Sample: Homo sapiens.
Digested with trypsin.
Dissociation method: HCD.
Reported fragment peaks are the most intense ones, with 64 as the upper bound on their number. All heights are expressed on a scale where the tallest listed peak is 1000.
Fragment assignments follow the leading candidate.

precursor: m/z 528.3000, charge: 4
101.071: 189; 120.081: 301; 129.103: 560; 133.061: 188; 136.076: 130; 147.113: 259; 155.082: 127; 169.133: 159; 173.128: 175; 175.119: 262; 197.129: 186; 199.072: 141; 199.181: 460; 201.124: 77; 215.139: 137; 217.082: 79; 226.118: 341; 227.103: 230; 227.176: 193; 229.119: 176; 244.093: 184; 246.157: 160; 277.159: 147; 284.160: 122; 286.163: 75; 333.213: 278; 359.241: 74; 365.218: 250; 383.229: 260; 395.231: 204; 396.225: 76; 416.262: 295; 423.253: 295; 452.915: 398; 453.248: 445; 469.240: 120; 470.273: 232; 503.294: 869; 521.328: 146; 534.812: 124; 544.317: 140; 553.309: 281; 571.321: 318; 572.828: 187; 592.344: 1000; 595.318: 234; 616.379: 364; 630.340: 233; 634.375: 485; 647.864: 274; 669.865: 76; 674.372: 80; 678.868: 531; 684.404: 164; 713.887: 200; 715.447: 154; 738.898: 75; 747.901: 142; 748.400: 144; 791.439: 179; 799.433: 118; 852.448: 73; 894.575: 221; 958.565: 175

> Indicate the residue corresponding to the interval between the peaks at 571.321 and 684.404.
The match is leucine or isoleucine (L/I): gap 113.083, residue mass 113.084.

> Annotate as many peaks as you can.
101.071 (Imm-Q) | 173.128 (int. IS-CO) | 175.119 (y1) | 197.129 (int. LT-H2O) | 201.124 (int. IS) | 215.139 (int. LT) | 226.118 (b2-NH3) | 229.119 (int. LD) | 244.093 (int. DQ) | 246.157 (y2) | 277.159 (b5-H2O 2+) | 286.163 (b5 2+) | 359.241 (y3) | 395.231 (y11 3+) | 416.262 (y4) | 453.248 (b4-NH3) | 469.240 (int. PQDK) | 470.273 (b4) | 503.294 (y5) | 534.812 (y10-H2O 2+) | 553.309 (b5-H2O) | 571.321 (b5) | 592.344 (y11 2+) | 616.379 (y6) | 647.864 (y12-NH3 2+) | 684.404 (b6) | 713.887 (y13 2+) | 715.447 (y7) | 738.898 (b13-H2O 2+) | 747.901 (b13 2+) | 748.400 (b13 2+ M+1) | 799.433 (b7) | 958.565 (y9)

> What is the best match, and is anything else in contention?
KNNLTLDQPQDKVISGIAR [0.90]

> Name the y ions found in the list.
y1, y2, y3, y4, y5, y6, y7, y9, y11 and y13.

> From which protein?
TRAF family member-associated NF-kappa-B activator (TANK, Q92844), residues 86 to 104.